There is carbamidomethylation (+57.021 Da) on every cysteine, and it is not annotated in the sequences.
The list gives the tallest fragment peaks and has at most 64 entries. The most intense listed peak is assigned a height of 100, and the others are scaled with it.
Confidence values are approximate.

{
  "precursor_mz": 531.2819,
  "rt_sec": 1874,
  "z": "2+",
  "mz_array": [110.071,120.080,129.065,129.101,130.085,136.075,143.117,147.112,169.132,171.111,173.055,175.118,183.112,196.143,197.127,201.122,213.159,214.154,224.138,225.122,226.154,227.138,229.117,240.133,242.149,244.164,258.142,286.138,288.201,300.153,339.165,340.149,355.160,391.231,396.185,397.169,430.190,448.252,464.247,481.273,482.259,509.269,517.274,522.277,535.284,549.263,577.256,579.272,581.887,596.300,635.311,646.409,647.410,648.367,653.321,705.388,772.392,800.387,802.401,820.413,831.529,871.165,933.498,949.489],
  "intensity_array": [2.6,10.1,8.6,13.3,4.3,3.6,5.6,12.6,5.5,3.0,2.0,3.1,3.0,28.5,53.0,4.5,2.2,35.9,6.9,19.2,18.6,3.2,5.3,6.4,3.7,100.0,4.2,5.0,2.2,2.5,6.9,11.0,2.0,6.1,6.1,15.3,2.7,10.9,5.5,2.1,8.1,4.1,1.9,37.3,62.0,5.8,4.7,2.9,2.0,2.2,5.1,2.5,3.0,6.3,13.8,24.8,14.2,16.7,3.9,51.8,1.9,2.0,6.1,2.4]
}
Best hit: QIDGISGFPK
Probability correct: 99%
Close rivals: nothing close
Elemental formula: C48H76N12O15
Monoisotopic mass: 1060.5553 Da
Matched intensity: 76%
Bond coverage: 9 of 9
Protein: 1-deoxy-D-xylulose-5-phosphate synthase (dxs, A5FJQ7)
Species: Flavobacterium johnsoniae
Residues whose order the peaks leave open: none
Peak assignments:
m/z 244.164: y2
m/z 535.284: y5
m/z 820.413: y8
m/z 522.277: prec-18^2+
m/z 214.154: a2
m/z 705.388: y7
m/z 225.122: b2-17
m/z 226.154: y2-18
m/z 800.387: b8-18
m/z 397.169: b4-17
m/z 653.321: b7-18
m/z 129.101: y1-18
m/z 147.112: y1
m/z 340.149: b3-17
m/z 448.252: y4
m/z 120.080: immonium F
m/z 339.165: b3-18
m/z 224.138: b2-18
m/z 240.133: GIS-18 internal
m/z 648.367: y6
m/z 396.185: b4-18
m/z 391.231: y3
m/z 933.498: y9
m/z 143.117: GI-28 internal
m/z 229.117: ID internal
m/z 286.138: IDG internal
m/z 201.122: IS internal
m/z 130.085: y1-17
m/z 258.142: GIS internal
m/z 509.269: b5-18
m/z 802.401: y8-18
m/z 242.149: b2
m/z 227.138: y2-17
m/z 183.112: IS-18 internal
m/z 171.111: GI internal
m/z 596.300: b6-18
m/z 173.055: DG internal
m/z 517.274: y5-18

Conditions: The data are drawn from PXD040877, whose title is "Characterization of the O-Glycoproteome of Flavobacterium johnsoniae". The origin of the sample is Flavobacterium johnsoniae UW101. Conditions of this sample: strain: UW101; material: soluble fraction; extract: SDS-PAGE gel bands, trypsin digest. Protein cleavage by trypsin. Instrument | Orbitrap Fusion Lumos.